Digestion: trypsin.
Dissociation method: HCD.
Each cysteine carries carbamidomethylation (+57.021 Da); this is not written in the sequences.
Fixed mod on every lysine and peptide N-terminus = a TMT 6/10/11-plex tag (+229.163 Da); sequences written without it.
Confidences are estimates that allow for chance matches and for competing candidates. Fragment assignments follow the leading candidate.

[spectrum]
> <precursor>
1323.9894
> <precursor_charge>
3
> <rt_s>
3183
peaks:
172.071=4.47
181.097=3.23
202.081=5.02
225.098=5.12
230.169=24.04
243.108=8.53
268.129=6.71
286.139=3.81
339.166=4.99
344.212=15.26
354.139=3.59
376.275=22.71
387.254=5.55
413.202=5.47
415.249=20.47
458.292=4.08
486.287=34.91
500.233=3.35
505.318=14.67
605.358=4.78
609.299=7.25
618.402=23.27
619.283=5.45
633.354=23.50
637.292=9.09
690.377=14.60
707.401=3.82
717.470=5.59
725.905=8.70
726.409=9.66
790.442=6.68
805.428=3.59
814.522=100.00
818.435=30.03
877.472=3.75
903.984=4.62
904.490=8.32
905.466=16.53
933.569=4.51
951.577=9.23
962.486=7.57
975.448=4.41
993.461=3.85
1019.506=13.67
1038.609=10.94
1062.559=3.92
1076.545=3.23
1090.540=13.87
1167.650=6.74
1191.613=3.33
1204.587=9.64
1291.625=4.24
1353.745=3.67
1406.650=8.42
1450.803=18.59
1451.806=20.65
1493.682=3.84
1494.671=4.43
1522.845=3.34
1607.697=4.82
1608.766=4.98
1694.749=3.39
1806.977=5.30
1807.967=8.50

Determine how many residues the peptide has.
36 residues in total.

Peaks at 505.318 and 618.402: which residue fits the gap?
The interval measures 113.084 and matches leucine or isoleucine (L/I), residue mass 113.084.

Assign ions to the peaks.
mz,ion
172.07,int(GN)
202.08,int(NS)
225.10,int(SH)
230.17,cleaved tag
243.11,int(GAN)
268.13,int(PTS-H2O)
286.14,int(PTS)
344.21,b1
354.14,int(ESH)
376.28,y1
387.25,a2
413.20,int(PSVE)
415.25,b2
458.29,a3
486.29,b3
500.23,int(PSVES)
505.32,y2
605.36,a4
618.40,y3
633.35,b4
637.29,int(PSVESH)
690.38,b5
717.47,y4
725.91,y11++
726.41,y11++ isotope
790.44,a6
814.52,y5
818.44,b6
877.47,a7
903.98,y15++
904.49,y15++ isotope
905.47,b7
933.57,y6-H2O
951.58,y6
962.49,b8
1019.51,b9
1038.61,y7
1090.54,b10
1167.65,y8
1204.59,b11
1291.63,b12
1353.75,y10
1406.65,b13
1450.80,y11
1451.81,y11 isotope
1493.68,b14
1694.75,b16
1806.98,y15
1807.97,y15 isotope

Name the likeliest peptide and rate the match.
- NAAFGQSGGANSDSNSVGNAQPTSAPSVESHPVLEK [0.99]

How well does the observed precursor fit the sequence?
A theoretical m/z of 1323.9908 puts the error at -1.1 ppm.

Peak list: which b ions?
b1, b2, b3, b4, b5, b6, b7, b8, b9, b10, b11, b12, b13, b14 and b16.

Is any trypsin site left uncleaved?
It has none.